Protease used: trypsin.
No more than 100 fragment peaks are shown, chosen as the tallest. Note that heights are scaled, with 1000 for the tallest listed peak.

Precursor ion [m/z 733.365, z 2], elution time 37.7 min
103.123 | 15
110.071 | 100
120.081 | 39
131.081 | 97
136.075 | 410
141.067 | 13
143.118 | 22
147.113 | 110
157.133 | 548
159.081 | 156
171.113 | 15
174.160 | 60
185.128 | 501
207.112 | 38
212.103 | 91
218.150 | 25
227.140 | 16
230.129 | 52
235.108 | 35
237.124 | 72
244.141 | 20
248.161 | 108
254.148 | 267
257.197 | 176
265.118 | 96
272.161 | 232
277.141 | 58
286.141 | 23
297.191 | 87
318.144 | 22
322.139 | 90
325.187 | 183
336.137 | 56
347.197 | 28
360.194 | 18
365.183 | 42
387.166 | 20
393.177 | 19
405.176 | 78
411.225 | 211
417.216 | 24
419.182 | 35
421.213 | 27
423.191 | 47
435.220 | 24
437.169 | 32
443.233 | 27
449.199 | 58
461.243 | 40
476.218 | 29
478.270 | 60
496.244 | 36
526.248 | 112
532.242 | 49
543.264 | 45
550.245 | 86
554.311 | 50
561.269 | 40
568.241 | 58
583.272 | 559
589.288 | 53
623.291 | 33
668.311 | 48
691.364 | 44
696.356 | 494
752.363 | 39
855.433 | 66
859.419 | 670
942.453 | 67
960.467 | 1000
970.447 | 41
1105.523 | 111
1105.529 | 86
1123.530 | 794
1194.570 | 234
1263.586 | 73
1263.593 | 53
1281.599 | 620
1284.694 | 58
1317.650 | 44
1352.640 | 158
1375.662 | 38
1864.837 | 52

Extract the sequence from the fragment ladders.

Given a precursor m/z of 733.365 and a charge of 2+, the neutral mass equals 1464.715 Da.

The y ladder begins at 19.018 (water plus a proton) and is read from the C-terminus:
y1 147.113: +128.095 = K
y2 248.161: +101.048 = T
y3 411.225: +163.064 = Y
y4 526.248: +115.023 = D
y5 583.272: +57.024 = G
y6 696.356: +113.084 = L/I
y7 859.419: +163.063 = Y
y8 960.467: +101.048 = T
y9 1123.530: +163.063 = Y
y10 1194.570: +71.040 = A
y11 1281.599: +87.029 = S
y12 1352.640: +71.041 = A
Gap between the last y ion and the whole peptide (MH+): 113.08 = L/I

Stepping through the b ions from the N-terminus, beginning from a proton (1.007):
b2 185.128: +184.121 = a gap (could be A + L/I, in either order)
b3 272.161: +87.033 = S

The peptide matched here is LASAYTYLGDYTK; its mass is calculated as 1464.714 Da. The ladders do not distinguish L from I.

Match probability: 0.99
Peak labels: [(960.47, "y8"), (1123.53, "y9"), (859.42, "y7"), (1281.60, "y11"), (583.27, "y5"), (157.13, "a2"), (185.13, "b2"), (696.36, "y6"), (136.08, "Y immonium"), (254.15, "b3-H2O"), (1194.57, "y10"), (272.16, "b3"), (411.23, "y3"), (325.19, "b4-H2O"), (1352.64, "y12"), (526.25, "y4"), (1105.52, "y9-H2O"), (147.11, "y1"), (248.16, "y2"), (265.12, "internal YT"), (322.14, "internal SAY"), (1263.59, "y11-H2O"), (237.12, "internal YT-CO"), (942.45, "y8-H2O"), (668.31, "y12-NH3²⁺"), (752.36, "b7-H2O"), (207.11, "internal AY-CO"), (235.11, "internal AY"), (437.17, "internal GDYT"), (286.14, "internal LGD"), (143.12, "internal LG-CO"), (393.18, "internal ASAY"), (171.11, "internal LG")]